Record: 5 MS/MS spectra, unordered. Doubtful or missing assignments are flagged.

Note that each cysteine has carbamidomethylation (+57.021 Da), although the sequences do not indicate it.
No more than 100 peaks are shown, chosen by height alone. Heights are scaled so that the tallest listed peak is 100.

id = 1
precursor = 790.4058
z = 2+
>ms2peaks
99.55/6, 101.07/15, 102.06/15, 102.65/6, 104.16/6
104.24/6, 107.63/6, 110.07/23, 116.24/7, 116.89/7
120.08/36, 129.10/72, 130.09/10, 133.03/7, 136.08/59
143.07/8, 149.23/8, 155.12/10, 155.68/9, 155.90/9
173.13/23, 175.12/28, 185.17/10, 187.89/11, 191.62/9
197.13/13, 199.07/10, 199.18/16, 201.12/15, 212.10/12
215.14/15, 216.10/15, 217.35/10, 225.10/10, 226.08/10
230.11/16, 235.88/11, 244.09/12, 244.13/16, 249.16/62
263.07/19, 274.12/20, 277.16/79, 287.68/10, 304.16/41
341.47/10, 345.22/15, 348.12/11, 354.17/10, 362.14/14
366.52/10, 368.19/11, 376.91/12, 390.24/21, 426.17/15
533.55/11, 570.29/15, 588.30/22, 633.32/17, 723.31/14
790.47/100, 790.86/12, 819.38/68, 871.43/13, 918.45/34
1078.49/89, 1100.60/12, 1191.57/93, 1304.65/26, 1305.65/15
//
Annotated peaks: no assignments
Match: unknown
Observed mass: 1578.797 Da

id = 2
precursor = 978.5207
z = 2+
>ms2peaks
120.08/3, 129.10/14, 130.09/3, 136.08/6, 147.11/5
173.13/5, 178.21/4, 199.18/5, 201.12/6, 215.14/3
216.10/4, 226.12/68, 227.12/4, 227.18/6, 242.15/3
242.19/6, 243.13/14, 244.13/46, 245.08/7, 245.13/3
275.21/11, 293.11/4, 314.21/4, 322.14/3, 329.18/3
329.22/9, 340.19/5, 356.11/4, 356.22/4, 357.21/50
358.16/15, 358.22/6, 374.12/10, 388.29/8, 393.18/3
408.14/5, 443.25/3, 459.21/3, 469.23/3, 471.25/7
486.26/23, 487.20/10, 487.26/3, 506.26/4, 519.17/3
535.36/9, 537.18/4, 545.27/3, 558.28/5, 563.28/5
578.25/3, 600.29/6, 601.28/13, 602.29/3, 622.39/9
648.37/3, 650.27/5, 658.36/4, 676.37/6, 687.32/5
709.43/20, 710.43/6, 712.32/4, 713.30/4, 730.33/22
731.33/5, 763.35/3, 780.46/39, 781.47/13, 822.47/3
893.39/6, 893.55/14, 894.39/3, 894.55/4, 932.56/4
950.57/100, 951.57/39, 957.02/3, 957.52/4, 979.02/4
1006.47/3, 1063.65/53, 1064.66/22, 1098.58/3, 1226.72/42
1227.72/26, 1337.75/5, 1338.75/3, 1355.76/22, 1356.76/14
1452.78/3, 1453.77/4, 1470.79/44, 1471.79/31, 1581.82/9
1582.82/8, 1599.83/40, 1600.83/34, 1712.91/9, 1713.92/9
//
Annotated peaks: 120.08 [imm F], 129.10 [y1-H2O], 130.09 [y1-NH3], 136.08 [imm Y], 147.11 [y1], 199.18 [int. LL-CO], 215.14 [a2], 227.18 [int. LL], 242.15 [int. GIA], 242.19 [int. LK], 243.13 [b2], 245.08 [int. ED], 275.21 [y2], 293.11 [int. EY], 322.14 [int. SSF], 329.18 [int. GIAS], 356.11 [int. EDE-H2O], 356.22 [b3], 358.16 [int. LED], 374.12 [int. EDE], 388.29 [y3], 393.18 [int. ASSF], 408.14 [int. DEY], 471.25 [int. LLED], 487.20 [int. LEDE], 535.36 [y4], 537.18 [int. EDEY], 600.29 [b5], 601.28 [b5 isotope], 602.29 [b5 2nd isotope], 622.39 [y5], 709.43 [y6], 710.43 [y6 isotope], 780.46 [y7], 781.47 [y7 isotope], 893.55 [y8], 894.55 [y8 isotope], 932.56 [y9-H2O], 950.57 [y9], 951.57 [y9 isotope], 1063.65 [y10], 1064.66 [y10 isotope], 1226.72 [y11], 1227.72 [y11 isotope], 1337.75 [y12-H2O], 1338.75 [y12-H2O isotope], 1355.76 [y12], 1356.76 [y12 isotope], 1452.78 [y13-H2O], 1453.77 [y13-NH3], 1470.79 [y13], 1471.79 [y13 isotope], 1581.82 [y14-H2O], 1582.82 [y14-H2O isotope], 1599.83 [y14], 1600.83 [y14 isotope], 1712.91 [y15], 1713.92 [y15 isotope]
Match: [Acetyl]-SLLEDEYIGIASSFLKK with an M+1 precursor
ID confidence: 0.99
Bond coverage: 15 of 16
Observed mass: 1955.027 Da (M+1 peak)

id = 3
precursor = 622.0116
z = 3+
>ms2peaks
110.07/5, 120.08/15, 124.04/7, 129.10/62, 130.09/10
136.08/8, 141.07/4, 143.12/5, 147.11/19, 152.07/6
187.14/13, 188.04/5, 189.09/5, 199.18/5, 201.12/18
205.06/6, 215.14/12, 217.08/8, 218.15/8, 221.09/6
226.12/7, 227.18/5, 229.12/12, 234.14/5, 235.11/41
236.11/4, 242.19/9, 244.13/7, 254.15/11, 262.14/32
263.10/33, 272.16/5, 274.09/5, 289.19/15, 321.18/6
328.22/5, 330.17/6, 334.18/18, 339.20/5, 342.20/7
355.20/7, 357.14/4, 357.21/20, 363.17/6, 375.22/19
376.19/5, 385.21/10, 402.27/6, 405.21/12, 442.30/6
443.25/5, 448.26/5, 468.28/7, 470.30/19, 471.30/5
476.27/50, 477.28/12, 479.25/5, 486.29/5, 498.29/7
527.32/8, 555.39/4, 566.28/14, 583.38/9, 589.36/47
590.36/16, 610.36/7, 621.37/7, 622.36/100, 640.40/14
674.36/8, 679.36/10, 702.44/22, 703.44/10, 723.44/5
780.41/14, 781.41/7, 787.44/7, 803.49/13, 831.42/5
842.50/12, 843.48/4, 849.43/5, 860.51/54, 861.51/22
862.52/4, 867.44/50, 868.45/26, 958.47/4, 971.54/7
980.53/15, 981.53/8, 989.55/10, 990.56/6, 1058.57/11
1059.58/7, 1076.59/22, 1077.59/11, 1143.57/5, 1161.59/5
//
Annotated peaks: 129.10 [y1-H2O], 130.09 [y1-NH3], 147.11 [y1], 187.14 [int. TI-CO], 189.09 [int. SE-CO], 199.18 [int. IL-CO], 201.12 [int. DI-CO], 205.06 [int. GM[Oxidation]], 215.14 [int. TI], 217.08 [int. SE], 227.18 [int. IL], 229.12 [int. DI], 242.19 [b2], 244.13 [y2-H2O], 254.15 [int. GTI-H2O], 262.14 [y2], 272.16 [int. GTI], 328.22 [int. TII], 330.17 [int. TLD], 339.20 [b3-H2O], 342.20 [int. DIL], 357.21 [b3], 375.22 [y3], 442.30 [a4], 443.25 [int. ITLD], 470.30 [b4], 471.30 [b4 isotope], 476.27 [y4], 477.28 [y4 isotope], 555.39 [a5], 583.38 [b5], 589.36 [y5], 590.36 [y5 isotope], 640.40 [b6], 702.44 [y6], 703.44 [y6 isotope], 723.44 [b7-CH4SO], 787.44 [b7], 803.49 [y7], 842.50 [y8-H2O], 843.48 [y8-NH3], 860.51 [y8], 861.51 [y8 isotope], 862.52 [y8 2nd isotope], 971.54 [y9-H2O], 989.55 [y9], 990.56 [y9 isotope], 1058.57 [y10-H2O], 1059.58 [y10-H2O isotope], 1076.59 [y10], 1077.59 [y10 isotope], 1143.57 [b11-H2O], 1161.59 [b11]
Match: IKDILGM[Oxidation]SEGTIITLDK with an M+1 precursor
ID confidence: 0.99
Bond coverage: 15 of 16
Observed mass: 1863.013 Da (M+1 peak)

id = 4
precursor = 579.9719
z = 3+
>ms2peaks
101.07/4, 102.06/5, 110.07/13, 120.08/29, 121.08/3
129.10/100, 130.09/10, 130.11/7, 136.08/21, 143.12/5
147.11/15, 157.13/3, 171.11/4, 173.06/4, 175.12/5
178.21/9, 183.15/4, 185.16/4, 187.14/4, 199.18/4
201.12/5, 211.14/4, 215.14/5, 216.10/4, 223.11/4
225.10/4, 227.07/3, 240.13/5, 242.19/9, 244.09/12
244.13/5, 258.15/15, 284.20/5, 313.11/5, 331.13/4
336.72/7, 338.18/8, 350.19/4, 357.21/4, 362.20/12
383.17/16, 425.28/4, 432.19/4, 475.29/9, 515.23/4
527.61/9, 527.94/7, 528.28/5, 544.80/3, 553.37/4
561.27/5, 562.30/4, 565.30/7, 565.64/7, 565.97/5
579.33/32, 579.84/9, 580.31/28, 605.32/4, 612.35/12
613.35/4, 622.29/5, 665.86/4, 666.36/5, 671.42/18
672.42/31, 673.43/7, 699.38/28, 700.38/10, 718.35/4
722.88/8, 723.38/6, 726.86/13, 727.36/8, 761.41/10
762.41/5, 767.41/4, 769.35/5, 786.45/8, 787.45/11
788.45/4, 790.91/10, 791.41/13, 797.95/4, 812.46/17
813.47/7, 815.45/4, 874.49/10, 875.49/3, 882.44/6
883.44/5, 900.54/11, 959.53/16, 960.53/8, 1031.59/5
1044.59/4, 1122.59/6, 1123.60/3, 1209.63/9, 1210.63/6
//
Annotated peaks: 101.07 [imm Q], 110.07 [imm H], 120.08 [imm F], 121.08 [imm F isotope], 129.10 [y1-H2O], 130.09 [y1-NH3], 130.11 [y1-H2O isotope], 136.08 [imm Y], 147.11 [y1], 258.15 [y2-NH3], 284.20 [b2], 313.11 [int. DQS-H2O], 331.13 [int. DQS], 338.18 [int. LSH], 350.19 [y6^2], 362.20 [y3], 475.29 [y4], 527.61 [y13^3], 527.94 [y13^3 isotope], 528.28 [y13^3 2nd isotope], 605.32 [y10^2], 612.35 [y5], 613.35 [y5 isotope], 699.38 [y6], 700.38 [y6 isotope], 718.35 [y12-NH3^2], 726.86 [y12^2], 727.36 [y12^2 isotope], 790.91 [y13^2], 791.41 [y13^2 isotope], 812.46 [y7], 813.47 [y7 isotope], 959.53 [y8], 960.53 [y8 isotope], 1122.59 [y9], 1123.60 [y9 isotope], 1209.63 [y10], 1210.63 [y10 isotope]
Match: [Acetyl]-IKDQSYFLSHLSQK with an M+2 precursor
ID confidence: 0.98
Bond coverage: 11 of 13
Observed mass: 1736.894 Da (M+2 peak)

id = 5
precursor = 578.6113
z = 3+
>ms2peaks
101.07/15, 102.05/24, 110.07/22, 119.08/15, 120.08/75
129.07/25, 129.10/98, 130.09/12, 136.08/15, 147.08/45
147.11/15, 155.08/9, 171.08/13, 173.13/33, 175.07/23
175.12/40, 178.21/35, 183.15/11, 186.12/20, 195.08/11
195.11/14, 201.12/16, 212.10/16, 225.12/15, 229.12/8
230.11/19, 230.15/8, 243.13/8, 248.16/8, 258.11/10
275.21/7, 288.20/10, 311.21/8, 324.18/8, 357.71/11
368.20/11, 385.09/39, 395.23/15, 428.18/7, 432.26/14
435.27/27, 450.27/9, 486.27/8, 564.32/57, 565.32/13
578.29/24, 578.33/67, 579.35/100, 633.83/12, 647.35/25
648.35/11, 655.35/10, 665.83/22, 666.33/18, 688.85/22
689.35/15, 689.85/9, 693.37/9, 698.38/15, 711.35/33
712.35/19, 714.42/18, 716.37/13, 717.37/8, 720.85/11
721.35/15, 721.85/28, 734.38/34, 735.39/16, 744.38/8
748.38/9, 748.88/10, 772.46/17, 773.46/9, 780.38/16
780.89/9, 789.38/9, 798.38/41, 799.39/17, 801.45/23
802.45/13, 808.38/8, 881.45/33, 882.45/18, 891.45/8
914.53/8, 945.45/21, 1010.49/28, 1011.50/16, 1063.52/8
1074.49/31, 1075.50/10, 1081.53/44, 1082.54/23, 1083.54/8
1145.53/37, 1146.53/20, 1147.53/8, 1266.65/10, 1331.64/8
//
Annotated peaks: 101.07 [imm Q], 102.05 [imm E], 120.08 [imm F], 147.08 [a2], 175.07 [b2], 175.12 [y1], 258.11 [b3-H2O], 288.20 [y2], 435.27 [y3], 564.32 [y4], 565.32 [y4 isotope], 633.83 [y11-CH4SO^2], 647.35 [y5-CH4SO], 648.35 [y5-CH4SO isotope], 665.83 [y11^2], 666.33 [y11^2 isotope], 711.35 [y5], 712.35 [y5 isotope], 720.85 [y12-H2O^2], 721.35 [y12-NH3^2], 734.38 [y6-CH4SO], 735.39 [y6-CH4SO isotope], 789.38 [b8], 798.38 [y6], 799.39 [y6 isotope], 881.45 [y7-CH4SO], 882.45 [y7-CH4SO isotope], 945.45 [y7], 1010.49 [y8-CH4SO], 1011.50 [y8-CH4SO isotope], 1074.49 [y8], 1075.50 [y8 isotope], 1081.53 [y9-CH4SO], 1082.54 [y9-CH4SO isotope], 1083.54 [y9-CH4SO 2nd isotope], 1145.53 [y9], 1146.53 [y9 isotope], 1147.53 [y9 2nd isotope], 1266.65 [y11-CH4SO]
Match: SSTQGKAEFSM[Oxidation]EFLR
ID confidence: 0.99
Bond coverage: 11 of 14
Observed mass: 1732.812 Da

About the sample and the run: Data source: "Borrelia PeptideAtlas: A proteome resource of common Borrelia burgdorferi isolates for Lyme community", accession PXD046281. The sample originates from Borreliella burgdorferi. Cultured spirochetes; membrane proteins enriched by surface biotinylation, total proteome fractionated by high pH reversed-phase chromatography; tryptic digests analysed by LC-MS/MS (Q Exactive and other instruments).